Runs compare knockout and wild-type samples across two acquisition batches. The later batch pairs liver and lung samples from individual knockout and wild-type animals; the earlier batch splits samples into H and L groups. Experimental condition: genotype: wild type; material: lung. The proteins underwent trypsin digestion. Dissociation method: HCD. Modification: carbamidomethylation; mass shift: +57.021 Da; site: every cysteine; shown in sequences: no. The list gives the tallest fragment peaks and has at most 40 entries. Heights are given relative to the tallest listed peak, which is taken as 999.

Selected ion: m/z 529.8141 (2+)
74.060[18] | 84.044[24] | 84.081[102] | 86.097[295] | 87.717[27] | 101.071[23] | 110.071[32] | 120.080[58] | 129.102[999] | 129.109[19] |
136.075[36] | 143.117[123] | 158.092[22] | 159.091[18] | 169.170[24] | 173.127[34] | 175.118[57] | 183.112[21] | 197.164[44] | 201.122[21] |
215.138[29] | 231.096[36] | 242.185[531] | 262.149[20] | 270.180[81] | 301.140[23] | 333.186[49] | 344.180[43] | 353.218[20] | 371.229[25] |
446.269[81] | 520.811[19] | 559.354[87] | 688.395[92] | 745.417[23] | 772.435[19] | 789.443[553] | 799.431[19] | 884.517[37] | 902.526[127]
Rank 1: LEKEIASLR
Probability correct: 60%
Other contenders: LKEEIASLR 40%
The peaks leave doubt about the order of one residue pair.
Precursor neutral mass: 1057.614 Da
Fragment annotation (best match): immonium L/I = 86.10, immonium K-NH3 = 84.08, y6 = 688.40, y5 = 559.35, y4 = 446.27, y1 = 175.12, a2 = 215.14, b3 = 371.23, immonium E-H2O = 84.04, y1-NH3 = 158.09, b3-H2O = 353.22, precursor-H2O²⁺ = 520.81